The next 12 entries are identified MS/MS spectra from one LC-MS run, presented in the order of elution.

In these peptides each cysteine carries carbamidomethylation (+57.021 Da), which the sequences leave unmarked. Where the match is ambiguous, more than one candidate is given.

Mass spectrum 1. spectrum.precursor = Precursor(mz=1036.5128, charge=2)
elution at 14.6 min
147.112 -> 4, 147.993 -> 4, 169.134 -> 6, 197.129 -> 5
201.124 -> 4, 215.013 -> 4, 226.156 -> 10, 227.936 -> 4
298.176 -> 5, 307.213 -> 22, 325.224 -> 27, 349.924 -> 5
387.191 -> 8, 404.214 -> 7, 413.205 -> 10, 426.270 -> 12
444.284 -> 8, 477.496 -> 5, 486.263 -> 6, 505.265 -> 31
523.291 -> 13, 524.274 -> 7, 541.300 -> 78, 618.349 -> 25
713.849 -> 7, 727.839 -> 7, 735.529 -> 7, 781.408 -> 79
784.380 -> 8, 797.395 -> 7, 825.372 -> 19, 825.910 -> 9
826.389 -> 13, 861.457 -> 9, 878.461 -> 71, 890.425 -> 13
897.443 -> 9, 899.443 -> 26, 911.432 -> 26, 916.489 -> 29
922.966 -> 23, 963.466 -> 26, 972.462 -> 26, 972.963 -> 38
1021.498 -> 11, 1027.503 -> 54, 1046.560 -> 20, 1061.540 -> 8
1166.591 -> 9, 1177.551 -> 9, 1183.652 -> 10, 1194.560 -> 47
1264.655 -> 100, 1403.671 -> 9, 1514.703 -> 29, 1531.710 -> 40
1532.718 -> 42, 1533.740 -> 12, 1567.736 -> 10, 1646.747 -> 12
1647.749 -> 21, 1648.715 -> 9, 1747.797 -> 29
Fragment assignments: 147.112: y1, 169.134: internal PV-CO, 197.129: internal PV, 201.124: internal VT, 226.156: b2, 298.176: internal PVT, 307.213: b3-H2O, 325.224: b3, 387.191: y3-NH3, 404.214: y3, 413.205: internal PVTN[+0.9840], 426.270: b4, 505.265: y4, 523.291: b5-H2O, 524.274: b5-NH3, 541.300: b5, 618.349: y5, 727.839: b12++, 781.408: y6, 784.380: b13++, 825.910: b14-H2O++, 826.389: b14-NH3++, 878.461: y7, 890.425: b15-NH3++, 963.466: b16++, 972.462: y16++, 972.963: y16++ iso1, 1027.503: parent-H2O++, 1177.551: b10-NH3, 1194.560: b10, 1403.671: y11, 1514.703: y12-NH3, 1531.710: y12, 1532.718: y12 iso1, 1567.736: b13, 1646.747: y13, 1647.749: y13 iso1, 1747.797: y14
Candidate: KPVTN[+0.9840]QVECHPYLTQEK [0.99]
PTMs: deamidation on N5; Order taken from the database: V7-H10, Q15-E16

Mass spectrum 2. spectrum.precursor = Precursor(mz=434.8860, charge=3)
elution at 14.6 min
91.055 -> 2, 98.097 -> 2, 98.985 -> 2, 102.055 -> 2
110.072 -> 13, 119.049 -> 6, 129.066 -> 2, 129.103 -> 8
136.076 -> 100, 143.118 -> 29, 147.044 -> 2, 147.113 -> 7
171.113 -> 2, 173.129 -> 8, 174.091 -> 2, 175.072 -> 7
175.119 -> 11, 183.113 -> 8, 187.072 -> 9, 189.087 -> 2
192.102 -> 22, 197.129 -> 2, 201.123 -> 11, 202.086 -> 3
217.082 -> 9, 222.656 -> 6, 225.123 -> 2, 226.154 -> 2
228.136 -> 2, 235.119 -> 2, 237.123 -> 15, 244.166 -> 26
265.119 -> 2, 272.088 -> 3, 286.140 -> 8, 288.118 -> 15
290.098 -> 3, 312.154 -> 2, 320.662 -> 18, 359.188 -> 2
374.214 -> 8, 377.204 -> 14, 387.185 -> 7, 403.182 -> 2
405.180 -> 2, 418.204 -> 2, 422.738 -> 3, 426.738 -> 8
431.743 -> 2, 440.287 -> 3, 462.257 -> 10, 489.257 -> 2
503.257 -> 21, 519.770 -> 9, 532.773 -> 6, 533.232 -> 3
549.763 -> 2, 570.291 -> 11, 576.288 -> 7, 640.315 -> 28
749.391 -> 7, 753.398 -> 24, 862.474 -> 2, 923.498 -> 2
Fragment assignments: 102.055: immonium E, 110.072: immonium H, 136.076: immonium Y, 143.118: internal AV-CO, 171.113: internal AV, 175.119: y1, 187.072: internal DA, 189.087: internal TD-CO, 217.082: internal TD, 237.123: a2, 265.119: b2, 286.140: internal DAV, 288.118: internal TDA, 320.662: y5++, 374.214: y3, 377.204: y6++, 387.185: internal TDAV, 426.738: y7++, 462.257: y8++, 503.257: y4, 519.770: y9++, 570.291: y10++, 640.315: y5, 753.398: y6, 923.498: y8
Candidate: YTDAVLHEAQR [0.99]
PTMs: none; Organism: Homo sapiens; Order taken from the database: A9-Q10

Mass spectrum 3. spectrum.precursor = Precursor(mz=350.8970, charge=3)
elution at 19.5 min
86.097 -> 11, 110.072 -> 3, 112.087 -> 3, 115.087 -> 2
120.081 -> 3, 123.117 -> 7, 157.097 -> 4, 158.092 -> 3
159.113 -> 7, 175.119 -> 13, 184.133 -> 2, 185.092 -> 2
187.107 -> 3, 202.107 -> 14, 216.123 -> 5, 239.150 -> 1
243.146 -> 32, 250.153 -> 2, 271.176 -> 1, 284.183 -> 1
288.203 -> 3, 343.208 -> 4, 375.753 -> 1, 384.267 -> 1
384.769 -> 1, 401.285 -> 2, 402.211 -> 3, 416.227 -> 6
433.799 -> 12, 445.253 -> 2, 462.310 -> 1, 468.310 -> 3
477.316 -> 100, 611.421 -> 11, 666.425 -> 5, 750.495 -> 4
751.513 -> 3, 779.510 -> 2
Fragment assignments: 86.097: immonium L/I, 112.087: immonium R-NH3, 157.097: a2, 158.092: y1-NH3, 159.113: internal SV-CO, 175.119: y1, 185.092: b2, 187.107: internal SV, 271.176: y2-NH3, 288.203: y2, 343.208: internal SVR, 375.753: y6-NH3++, 384.267: y6++, 401.285: y3, 433.799: y7++, 468.310: y8-H2O++, 477.316: y8++, 611.421: y5, 750.495: y6-NH3
Candidate: PSVRPLLLR [0.99]
PTMs: none; Organism: Homo sapiens; Order taken from the database: P5-L6

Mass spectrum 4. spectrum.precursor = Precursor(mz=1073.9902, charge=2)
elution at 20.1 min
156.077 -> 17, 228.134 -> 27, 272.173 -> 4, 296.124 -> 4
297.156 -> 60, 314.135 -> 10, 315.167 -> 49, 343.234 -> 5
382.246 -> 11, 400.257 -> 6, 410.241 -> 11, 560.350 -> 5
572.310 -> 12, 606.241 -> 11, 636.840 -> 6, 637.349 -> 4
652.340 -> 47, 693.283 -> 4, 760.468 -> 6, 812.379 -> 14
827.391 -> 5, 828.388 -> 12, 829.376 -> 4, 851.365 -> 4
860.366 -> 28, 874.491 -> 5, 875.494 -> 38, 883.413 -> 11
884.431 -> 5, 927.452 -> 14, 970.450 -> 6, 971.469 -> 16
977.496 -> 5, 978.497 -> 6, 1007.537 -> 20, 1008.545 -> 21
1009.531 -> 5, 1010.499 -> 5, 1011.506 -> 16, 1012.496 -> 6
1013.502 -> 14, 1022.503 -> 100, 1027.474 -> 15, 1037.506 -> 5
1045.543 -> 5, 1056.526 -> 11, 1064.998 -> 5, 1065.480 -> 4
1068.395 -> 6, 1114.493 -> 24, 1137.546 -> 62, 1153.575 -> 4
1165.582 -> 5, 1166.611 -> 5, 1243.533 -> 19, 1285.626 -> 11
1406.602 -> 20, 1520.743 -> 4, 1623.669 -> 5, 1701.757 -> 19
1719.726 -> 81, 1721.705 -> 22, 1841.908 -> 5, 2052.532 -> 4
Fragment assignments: 156.077: y1, 228.134: b2, 296.124: internal PSE-H2O, 297.156: b3-H2O, 314.135: internal PSE, 315.167: b3, 410.241: b4-H2O, 606.241: internal PSEYE, 652.340: y6, 812.379: y7, 851.365: y16-H2O++, 860.366: y16++, 883.413: y8, 970.450: y9, 1027.474: y10, 1064.998: parent-H2O++, 1065.480: parent-NH3++, 1114.493: y11, 1243.533: y12, 1406.602: y13, 1719.726: y16
Candidate: LNSLPSEYESGSACPAQTVH [0.99]
PTMs: only the fixed ones; Organism: Homo sapiens; Order taken from the database: L1-N2, P5-E7, P15-V19

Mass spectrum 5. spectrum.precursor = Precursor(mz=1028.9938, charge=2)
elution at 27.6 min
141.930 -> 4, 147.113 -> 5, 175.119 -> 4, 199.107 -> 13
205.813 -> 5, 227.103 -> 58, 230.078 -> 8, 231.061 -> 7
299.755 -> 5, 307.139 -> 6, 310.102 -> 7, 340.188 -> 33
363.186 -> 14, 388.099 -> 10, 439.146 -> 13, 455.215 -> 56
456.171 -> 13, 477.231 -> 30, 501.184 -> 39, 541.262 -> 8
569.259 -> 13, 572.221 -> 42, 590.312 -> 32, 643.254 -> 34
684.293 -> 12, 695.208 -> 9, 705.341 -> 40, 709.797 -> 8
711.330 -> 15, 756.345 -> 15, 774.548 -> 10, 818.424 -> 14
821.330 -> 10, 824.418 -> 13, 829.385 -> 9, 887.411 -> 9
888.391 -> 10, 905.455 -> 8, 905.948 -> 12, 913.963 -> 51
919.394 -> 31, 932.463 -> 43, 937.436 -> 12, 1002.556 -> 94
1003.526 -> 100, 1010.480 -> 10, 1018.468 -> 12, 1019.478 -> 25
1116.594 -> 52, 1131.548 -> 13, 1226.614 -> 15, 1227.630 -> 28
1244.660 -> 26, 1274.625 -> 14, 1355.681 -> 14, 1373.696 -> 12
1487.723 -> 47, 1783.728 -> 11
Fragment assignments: 147.113: y1, 199.107: internal PE-CO, 227.103: internal PE, 230.078: b2, 310.102: b3-NH3, 340.188: internal PEL, 363.186: y3, 439.146: b4-NH3, 455.215: internal DPEL, 456.171: b4, 477.231: y4, 541.262: a5, 569.259: b5, 590.312: y5, 684.293: b6, 705.341: y6, 711.330: internal PELDQQ, 818.424: y7, 905.455: y16-NH3++, 913.963: y16++, 932.463: y8, 1019.478: parent-H2O++, 1116.594: y10, 1226.614: y11-H2O, 1227.630: y11-NH3, 1244.660: y11, 1355.681: y12-NH3, 1487.723: y13
Candidate: NDPELDQQLANLDLNSEK as its M+1 isotope [0.90]
PTMs: none; Organism: Homo sapiens; Order taken from the database: N1-D2, P3-E4, L9-A10, S16-E17

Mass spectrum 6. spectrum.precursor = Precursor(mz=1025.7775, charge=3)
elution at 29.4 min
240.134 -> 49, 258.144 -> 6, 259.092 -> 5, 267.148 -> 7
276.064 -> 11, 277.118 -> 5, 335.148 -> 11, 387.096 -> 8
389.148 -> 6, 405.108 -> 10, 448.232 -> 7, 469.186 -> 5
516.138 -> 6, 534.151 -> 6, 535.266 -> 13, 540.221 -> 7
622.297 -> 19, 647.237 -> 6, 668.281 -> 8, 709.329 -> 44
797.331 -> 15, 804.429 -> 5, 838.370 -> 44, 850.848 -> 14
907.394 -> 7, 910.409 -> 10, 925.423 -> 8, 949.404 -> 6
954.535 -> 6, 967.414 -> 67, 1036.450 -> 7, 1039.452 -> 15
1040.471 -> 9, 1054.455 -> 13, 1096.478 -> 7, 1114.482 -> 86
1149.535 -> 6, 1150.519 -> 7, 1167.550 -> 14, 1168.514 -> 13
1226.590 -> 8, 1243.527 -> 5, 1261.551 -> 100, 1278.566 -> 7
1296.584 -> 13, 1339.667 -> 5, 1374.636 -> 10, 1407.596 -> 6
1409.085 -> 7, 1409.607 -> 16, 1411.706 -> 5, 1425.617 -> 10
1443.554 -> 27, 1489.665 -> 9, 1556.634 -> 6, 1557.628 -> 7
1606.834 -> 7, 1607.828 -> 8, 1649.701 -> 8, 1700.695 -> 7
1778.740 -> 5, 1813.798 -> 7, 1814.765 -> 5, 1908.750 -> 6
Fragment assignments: 240.134: b2-H2O, 258.144: b2, 259.092: internal EE, 276.064: internal CD, 277.118: internal FE, 335.148: y2, 387.096: internal ECD-H2O, 389.148: internal CDI, 405.108: internal ECD, 448.232: y3, 469.186: internal PPCN, 534.151: internal EECD, 535.266: y4, 540.221: internal PPCNA, 622.297: y5, 668.281: internal PPCNAQ, 709.329: y6, 838.370: y7, 850.848: b14++, 907.394: b15++, 925.423: b8, 949.404: y8-H2O, 967.414: y8, 1036.450: b9-H2O, 1054.455: b9, 1096.478: y9-H2O, 1114.482: y9, 1149.535: b10-H2O, 1150.519: b10-NH3, 1167.550: b10, 1243.527: y10-H2O, 1261.551: y10, 1278.566: b11-H2O, 1296.584: b11, 1374.636: y11, 1407.596: b12-H2O, 1409.085: y23++, 1425.617: b12, 1489.665: y12, 1649.701: y13, 1700.695: b14, 1778.740: y14, 1813.798: b15
Candidate: EKPPCNAQELEECDIFFEESSSLCR as its M+1 isotope [0.90]
PTMs: only the fixed ones; Organism: Homo sapiens; Order taken from the database: E1-K2, P3-Q8, C24-R25

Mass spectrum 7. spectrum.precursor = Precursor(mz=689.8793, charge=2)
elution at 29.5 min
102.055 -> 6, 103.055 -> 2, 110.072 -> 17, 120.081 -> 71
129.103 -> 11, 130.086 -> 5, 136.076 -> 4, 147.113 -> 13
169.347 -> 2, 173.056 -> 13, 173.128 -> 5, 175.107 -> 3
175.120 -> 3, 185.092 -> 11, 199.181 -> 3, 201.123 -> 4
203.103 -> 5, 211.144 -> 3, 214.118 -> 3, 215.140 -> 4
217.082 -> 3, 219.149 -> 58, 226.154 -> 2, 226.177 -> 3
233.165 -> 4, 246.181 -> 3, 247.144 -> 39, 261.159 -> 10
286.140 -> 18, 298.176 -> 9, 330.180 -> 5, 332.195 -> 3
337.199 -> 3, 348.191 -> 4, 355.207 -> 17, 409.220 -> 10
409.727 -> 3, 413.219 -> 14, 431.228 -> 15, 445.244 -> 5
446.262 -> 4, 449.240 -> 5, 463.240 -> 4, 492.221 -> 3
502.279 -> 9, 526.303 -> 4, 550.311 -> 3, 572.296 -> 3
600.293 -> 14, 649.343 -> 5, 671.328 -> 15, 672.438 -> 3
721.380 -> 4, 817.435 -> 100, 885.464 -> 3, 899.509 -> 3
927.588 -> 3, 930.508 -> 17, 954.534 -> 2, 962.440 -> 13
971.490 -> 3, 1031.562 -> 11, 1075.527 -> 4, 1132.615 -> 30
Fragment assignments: 110.072: immonium H, 120.081: immonium F, 129.103: y1-H2O, 130.086: y1-NH3, 147.113: y1, 175.107: internal TT-CO, 185.092: internal TT-H2O, 201.123: y2-NH3, 203.103: internal TT, 211.144: internal LP, 215.140: internal TL, 219.149: a2, 247.144: b2, 330.180: b3-H2O, 337.199: y3-H2O, 348.191: b3, 355.207: y3, 409.220: y7++, 431.228: b4-H2O, 449.240: b4, 502.279: y4, 572.296: b10-H2O++, 600.293: internal PAFFH, 649.343: y5, 671.328: internal PAFFHA, 817.435: y7, 930.508: y8, 1031.562: y9, 1132.615: y10
Candidate: FVTTLPAFFHAK [0.99]
PTMs: none; Organism: Homo sapiens; Order taken from the database: F1-V2, P6-A7, H10-A11

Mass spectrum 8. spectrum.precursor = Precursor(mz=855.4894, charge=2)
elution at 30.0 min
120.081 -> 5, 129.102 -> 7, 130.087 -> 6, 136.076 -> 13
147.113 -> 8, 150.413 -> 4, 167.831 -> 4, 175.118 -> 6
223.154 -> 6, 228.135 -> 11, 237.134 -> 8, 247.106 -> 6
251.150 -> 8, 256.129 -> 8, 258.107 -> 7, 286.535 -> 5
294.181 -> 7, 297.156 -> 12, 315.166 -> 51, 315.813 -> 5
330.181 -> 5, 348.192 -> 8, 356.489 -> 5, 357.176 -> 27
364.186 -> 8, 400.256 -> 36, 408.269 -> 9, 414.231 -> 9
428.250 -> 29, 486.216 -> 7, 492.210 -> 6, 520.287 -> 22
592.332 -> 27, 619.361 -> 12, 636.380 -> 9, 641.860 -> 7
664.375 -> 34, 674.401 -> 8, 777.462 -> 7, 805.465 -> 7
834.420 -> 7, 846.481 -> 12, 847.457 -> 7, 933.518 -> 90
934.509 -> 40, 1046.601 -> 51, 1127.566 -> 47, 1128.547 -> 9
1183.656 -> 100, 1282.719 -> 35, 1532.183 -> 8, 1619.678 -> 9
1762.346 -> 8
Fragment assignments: 120.081: immonium F, 223.154: internal HI-CO, 228.135: internal NI, 237.134: internal VH, 251.150: internal HI, 297.156: b3-H2O, 315.166: b3, 364.186: y3, 400.256: a4, 414.231: internal SNIV, 428.250: b4, 520.287: y4, 592.332: y10++, 619.361: y5, 636.380: a6, 641.860: y11++, 664.375: b6, 777.462: b7, 846.481: y7, 847.457: b8-NH3, 933.518: y8, 1046.601: y9, 1183.656: y10, 1282.719: y11
Candidate: ISNIVHISNLVRPFT [0.99]
PTMs: none; Organism: Homo sapiens; Order taken from the database: I1-N3, N9-L10, P13-T15

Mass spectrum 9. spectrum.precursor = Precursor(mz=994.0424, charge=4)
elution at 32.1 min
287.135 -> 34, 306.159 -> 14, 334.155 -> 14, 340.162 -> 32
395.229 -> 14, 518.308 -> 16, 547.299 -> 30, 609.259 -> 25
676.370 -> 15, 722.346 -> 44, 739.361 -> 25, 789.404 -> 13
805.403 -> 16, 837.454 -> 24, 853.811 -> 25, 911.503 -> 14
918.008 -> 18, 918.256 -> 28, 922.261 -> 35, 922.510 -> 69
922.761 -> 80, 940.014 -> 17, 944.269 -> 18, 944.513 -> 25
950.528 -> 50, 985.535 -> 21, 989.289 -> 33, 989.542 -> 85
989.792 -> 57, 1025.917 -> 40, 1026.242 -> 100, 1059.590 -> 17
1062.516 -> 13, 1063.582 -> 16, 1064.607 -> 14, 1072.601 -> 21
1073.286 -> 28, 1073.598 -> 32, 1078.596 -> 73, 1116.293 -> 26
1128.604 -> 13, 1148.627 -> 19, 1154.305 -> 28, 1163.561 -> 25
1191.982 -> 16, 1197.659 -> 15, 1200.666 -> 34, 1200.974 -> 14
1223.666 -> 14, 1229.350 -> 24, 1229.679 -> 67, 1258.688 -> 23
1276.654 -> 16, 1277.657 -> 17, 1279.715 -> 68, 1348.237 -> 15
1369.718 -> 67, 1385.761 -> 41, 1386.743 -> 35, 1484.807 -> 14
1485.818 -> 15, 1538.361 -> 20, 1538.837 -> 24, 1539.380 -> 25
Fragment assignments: 287.135: b3, 340.162: internal PQN, 395.229: y3, 518.308: internal PGLLH, 609.259: b6-NH3, 722.346: b7-NH3, 837.454: y7, 911.503: y16++, 922.261: y34++++, 922.510: y34++++ iso1, 922.761: y34++++ iso2, 950.528: y8, 989.289: parent-H2O++++, 989.542: parent-NH3++++, 989.792: parent-NH3++++ iso1, 1025.917: y28+++, 1059.590: y29+++, 1064.607: y19-NH3++, 1078.596: y30+++, 1116.293: y31+++, 1154.305: y32+++, 1200.666: y10, 1229.350: y34+++, 1229.679: y34+++ iso1, 1279.715: y23++, 1348.237: y24++, 1385.761: y12, 1386.743: b27++, 1484.807: y13, 1485.818: y13 iso1, 1538.361: y28++
Candidate: QASPQNLGTPGLLHPQTSPLLHSLVGQHILSVQQFTK as its M+1 isotope [0.90]
PTMs: none; Organism: Homo sapiens; Order taken from the database: Q1-S3, P4-Q5, P10-L13, P15-L21, H22-L24, G26-Q27, H28-I29, S31-Q34, F35-K37

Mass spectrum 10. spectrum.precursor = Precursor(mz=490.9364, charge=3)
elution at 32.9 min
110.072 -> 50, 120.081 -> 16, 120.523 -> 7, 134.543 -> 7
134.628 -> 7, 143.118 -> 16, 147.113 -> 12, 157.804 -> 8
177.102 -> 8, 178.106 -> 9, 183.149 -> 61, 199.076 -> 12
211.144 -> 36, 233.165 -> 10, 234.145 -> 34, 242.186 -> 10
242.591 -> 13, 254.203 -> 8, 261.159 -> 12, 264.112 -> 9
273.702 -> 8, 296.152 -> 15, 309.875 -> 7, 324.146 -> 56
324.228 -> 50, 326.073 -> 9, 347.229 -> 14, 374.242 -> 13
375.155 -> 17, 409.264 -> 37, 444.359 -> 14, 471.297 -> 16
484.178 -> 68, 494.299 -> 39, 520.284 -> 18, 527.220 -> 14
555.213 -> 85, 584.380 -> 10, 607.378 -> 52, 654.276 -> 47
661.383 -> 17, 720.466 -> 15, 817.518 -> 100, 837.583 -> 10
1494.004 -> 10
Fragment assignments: 110.072: immonium H, 120.081: immonium F, 147.113: y1, 183.149: internal PI-CO, 211.144: internal PI, 233.165: internal LF-CO, 234.145: y2, 242.591: b3++, 261.159: internal LF, 296.152: a2, 324.146: b2, 324.228: internal PIL, 347.229: y3, 374.242: internal ILF, 409.264: y7++, 471.297: internal PILF, 484.178: b3, 494.299: y4, 527.220: a4, 555.213: b4, 584.380: internal PILFL, 607.378: y5, 654.276: b5, 720.466: y6, 817.518: y7
Candidate: HWCAVPILFLSK [0.99]
PTMs: only the fixed ones; Organism: Homo sapiens; Order taken from the database: H1-W2

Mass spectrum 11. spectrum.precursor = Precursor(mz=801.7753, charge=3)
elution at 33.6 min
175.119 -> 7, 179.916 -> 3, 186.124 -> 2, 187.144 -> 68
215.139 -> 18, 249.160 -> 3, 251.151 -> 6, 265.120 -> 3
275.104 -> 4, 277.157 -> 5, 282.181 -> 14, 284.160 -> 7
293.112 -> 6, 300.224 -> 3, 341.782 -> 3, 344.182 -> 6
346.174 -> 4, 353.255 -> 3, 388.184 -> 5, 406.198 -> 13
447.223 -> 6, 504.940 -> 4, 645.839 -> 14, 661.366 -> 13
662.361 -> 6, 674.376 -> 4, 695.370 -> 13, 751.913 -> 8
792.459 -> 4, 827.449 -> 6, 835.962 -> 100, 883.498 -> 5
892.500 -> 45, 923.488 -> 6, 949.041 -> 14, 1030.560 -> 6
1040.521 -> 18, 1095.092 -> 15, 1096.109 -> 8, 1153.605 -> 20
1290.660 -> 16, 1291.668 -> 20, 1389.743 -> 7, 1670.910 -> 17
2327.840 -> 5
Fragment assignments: 175.119: y1, 251.151: internal HI, 282.181: internal LPA, 344.182: b3, 645.839: y10++, 661.366: y5, 695.370: y11++, 751.913: y12++, 827.449: y14-NH3++, 835.962: y14++, 883.498: b8-H2O, 892.500: y15++, 949.041: y16++, 1030.560: y17++, 1040.521: y8, 1153.605: y9, 1290.660: y10, 1291.668: y10 iso1, 1389.743: y11, 1670.910: y14
Candidate: [+42.0106]-TLSYLLPAIVHINHQPFLER [0.99]
PTMs: acetylation on the N-terminus; Organism: Homo sapiens; Order taken from the database: T1-S3, P7-A8, N13-Q15, P16-E19

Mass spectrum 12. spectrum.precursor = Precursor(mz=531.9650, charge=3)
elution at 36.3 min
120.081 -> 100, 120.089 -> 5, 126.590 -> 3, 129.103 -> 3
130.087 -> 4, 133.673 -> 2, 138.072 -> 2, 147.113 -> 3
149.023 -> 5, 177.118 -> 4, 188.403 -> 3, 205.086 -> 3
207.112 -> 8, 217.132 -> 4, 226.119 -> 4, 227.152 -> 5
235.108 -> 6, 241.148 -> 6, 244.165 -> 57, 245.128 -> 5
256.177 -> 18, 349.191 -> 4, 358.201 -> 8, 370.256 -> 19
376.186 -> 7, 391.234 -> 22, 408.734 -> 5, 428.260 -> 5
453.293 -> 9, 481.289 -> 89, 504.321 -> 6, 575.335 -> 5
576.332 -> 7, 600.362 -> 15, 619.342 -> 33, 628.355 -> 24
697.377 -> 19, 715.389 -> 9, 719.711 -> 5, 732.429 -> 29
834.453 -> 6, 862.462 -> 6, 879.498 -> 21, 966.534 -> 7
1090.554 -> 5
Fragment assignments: 120.081: b2-NH3++, 129.103: y1-H2O, 130.087: y1-NH3, 147.113: y1, 177.118: b3++, 207.112: internal FS-CO, 217.132: internal FP-CO, 226.119: internal PQ, 235.108: internal FS, 241.148: b4++, 244.165: y2, 245.128: internal FP, 256.177: b2, 349.191: b6-H2O++, 358.201: b6++, 376.186: internal FLD, 391.234: y3, 453.293: a4, 481.289: b4, 504.321: y4, 600.362: a5, 619.342: y5, 628.355: b5, 697.377: b6-H2O, 715.389: b6, 732.429: y6, 862.462: b7, 879.498: y7, 966.534: y8, 1090.554: b9
Candidate: RVPQFSFLDIFPK [0.99]
PTMs: none; Organism: Homo sapiens; Order taken from the database: R1-V2

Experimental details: Sample species: Homo sapiens. Conditions of this sample: run type: fraction series; strain: MHCC97H; material: cells; health: hepatocellular carcinoma; method: Q Exactive, data-dependent LC-MS/MS; fraction: fraction 22. The technique used to fragment the peptides was HCD.